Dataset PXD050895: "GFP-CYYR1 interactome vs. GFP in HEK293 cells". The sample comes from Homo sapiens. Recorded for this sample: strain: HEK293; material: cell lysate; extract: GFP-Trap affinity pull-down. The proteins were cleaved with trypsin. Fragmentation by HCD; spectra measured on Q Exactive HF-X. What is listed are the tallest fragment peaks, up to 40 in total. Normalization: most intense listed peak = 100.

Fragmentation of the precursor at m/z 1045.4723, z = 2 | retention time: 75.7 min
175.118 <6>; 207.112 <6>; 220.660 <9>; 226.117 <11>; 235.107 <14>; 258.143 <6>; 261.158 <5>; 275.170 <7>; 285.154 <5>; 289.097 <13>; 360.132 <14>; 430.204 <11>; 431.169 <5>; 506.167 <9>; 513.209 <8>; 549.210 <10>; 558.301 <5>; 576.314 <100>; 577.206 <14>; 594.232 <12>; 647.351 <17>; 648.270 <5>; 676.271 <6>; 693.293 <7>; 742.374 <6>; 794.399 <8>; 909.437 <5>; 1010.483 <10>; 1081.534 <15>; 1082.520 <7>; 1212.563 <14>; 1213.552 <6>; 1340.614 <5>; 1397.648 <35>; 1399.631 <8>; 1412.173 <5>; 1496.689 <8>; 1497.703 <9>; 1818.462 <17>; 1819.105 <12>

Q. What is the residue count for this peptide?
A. 20 residues.

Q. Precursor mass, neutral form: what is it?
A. Neutral mass: 2088.930 Da; formula: (m/z − 1.00728) × 2.

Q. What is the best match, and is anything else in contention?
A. YAACNAVGQMATDFAPGFQK (confidence 99%)

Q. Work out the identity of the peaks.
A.
* 207.112 = a2+
* 226.117 = internal APG
* 235.107 = b2+
* 258.143 = y2-NH3+
* 275.170 = y2+
* 285.154 = internal NAV
* 289.097 = internal ACN
* 360.132 = internal AACN
* 430.204 = internal PGFQ
* 506.167 = b5-NH3+
* 576.314 = y5+
* 577.206 = b6-NH3+
* 594.232 = b6+
* 647.351 = y6+
* 676.271 = b7-NH3+
* 693.293 = b7+
* 909.437 = y8+
* 1010.483 = y9+
* 1081.534 = y10+
* 1212.563 = y11+
* 1340.614 = y12+
* 1397.648 = y13+
* 1496.689 = y14+
* 1497.703 = y14+ isotope

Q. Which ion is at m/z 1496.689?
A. m/z: 1496.689 | Ion: y14+ | Description: the last 14 residues (VGQMATDFAPGFQK), charge 1+